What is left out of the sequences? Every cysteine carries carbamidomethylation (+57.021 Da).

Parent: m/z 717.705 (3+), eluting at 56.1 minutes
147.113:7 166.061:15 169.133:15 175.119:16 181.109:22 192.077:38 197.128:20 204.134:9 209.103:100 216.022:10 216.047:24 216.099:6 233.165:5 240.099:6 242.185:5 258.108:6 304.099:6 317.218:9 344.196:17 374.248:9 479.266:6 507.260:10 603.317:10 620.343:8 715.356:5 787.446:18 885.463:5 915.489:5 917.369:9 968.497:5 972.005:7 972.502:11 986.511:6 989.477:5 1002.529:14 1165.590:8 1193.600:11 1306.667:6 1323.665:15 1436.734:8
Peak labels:
175.119,y1 +R
374.248,y3 +AK
603.317,y5 +ND
787.446,y7 +AL
915.489,y8 +Q
1002.529,y9 +S
1165.590,y10 +Y
1323.665,y12 +GT
1436.734,y13 +L
972.005,y17(2+)
209.103,b2 +AH
715.356,b6
885.463,b8 +LG
986.511,b9 +T
968.497,b9-18
181.109,a2
169.133,int. PV-28
197.128,int. PV
216.099,int. SQ
344.196,int. PVF
507.260,int. PVFY
620.343,int. PVFYL
972.502,y17(2+) isotope
Suggested sequence: AHPVFYLGTYSQALNDAKR 99%
Formula: C98H147N27O28; Monoisotopic mass: 2150.0909 Da; Cleavages seen: 11 of 18; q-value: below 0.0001; Protein: FAS-associated factor 2 (FAF2, Q2HJD0); Position in protein: 150-168

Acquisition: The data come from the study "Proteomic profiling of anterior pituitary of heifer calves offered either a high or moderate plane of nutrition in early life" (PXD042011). This one is from Bos taurus. Sample details: material: anterior pituitary; time: 21 weeks of age. The proteins underwent trypsin digestion. Fragmentation: HCD; instrument: Q Exactive HF.